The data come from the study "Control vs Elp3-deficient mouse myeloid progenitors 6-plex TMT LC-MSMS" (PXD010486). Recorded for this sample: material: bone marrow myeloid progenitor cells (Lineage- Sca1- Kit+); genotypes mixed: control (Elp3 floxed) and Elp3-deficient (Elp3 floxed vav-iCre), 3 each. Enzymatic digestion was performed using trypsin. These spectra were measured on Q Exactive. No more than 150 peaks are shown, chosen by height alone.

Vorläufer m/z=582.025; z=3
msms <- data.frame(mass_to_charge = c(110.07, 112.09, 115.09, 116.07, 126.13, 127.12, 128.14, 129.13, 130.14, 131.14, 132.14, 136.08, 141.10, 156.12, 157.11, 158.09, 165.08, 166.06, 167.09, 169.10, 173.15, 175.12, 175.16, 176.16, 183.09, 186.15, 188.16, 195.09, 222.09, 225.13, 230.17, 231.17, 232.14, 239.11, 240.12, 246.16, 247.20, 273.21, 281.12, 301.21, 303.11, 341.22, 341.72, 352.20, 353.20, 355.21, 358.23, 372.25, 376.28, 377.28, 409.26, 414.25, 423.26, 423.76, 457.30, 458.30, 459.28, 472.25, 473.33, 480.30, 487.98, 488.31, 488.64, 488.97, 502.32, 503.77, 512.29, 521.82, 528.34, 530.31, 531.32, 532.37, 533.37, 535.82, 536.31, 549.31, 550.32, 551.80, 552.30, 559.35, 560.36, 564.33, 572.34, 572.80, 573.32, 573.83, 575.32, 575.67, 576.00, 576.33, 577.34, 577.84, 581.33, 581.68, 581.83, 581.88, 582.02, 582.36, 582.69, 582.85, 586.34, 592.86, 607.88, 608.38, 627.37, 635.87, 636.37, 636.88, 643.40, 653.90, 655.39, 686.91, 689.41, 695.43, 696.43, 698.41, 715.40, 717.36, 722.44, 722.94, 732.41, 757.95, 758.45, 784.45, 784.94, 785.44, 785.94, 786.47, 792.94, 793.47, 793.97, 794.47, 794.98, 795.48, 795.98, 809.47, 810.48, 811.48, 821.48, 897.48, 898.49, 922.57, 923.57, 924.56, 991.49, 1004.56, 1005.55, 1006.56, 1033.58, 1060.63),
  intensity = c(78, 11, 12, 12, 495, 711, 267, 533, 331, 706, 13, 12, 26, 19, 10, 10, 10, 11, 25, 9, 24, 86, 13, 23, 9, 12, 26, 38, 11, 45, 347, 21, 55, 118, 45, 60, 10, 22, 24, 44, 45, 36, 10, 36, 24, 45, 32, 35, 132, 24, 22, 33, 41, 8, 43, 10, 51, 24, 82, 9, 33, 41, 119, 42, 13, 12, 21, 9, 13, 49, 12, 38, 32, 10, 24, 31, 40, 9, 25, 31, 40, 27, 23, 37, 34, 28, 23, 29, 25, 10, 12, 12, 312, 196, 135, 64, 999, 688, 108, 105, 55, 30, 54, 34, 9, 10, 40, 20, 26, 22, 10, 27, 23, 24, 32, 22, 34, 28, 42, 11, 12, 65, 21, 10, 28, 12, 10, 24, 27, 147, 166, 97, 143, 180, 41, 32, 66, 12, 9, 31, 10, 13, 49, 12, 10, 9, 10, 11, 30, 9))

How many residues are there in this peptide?
11 residues long.

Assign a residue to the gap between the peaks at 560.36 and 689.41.
Spacing 129.05 -> glutamate (E), residue mass 129.04.

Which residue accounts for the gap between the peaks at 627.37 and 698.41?
A residue mass of 71.04, that of alanine (A), matches the observed gap of 71.04.

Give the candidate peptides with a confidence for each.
{"[TMT6plex]-AASAPAK[TMT6plex]ESPK[TMT6plex]": "99%"}

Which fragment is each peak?
126.13 = reporter ion, 127.12 = reporter ion, 128.14 = reporter ion, 129.13 = reporter ion, 130.14 = reporter ion, 131.14 = reporter ion, 132.14 = reporter ion isotope, 230.17 = whole tag, 231.17 = whole tag isotope, 273.21 = a1, 301.21 = b1, 372.25 = b2, 376.28 = y1, 377.28 = y1 isotope, 459.28 = b3, 473.33 = y2, 502.32 = a4, 528.34 = b7^2+, 530.31 = b4, 531.32 = b4 isotope, 559.35 = y6^2+, 560.36 = y3, 582.02 = parent^3+, 582.36 = parent^3+ isotope, 582.69 = parent^3+ 2nd isotope, 592.86 = b8^2+, 607.88 = y7^2+, 608.38 = y7^2+ isotope, 627.37 = b5, 636.37 = b9^2+, 636.88 = b9^2+ isotope, 643.40 = y8^2+, 686.91 = y9^2+, 689.41 = y4, 698.41 = b6, 722.44 = y10^2+, 722.94 = y10^2+ isotope

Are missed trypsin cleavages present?
1: after K7.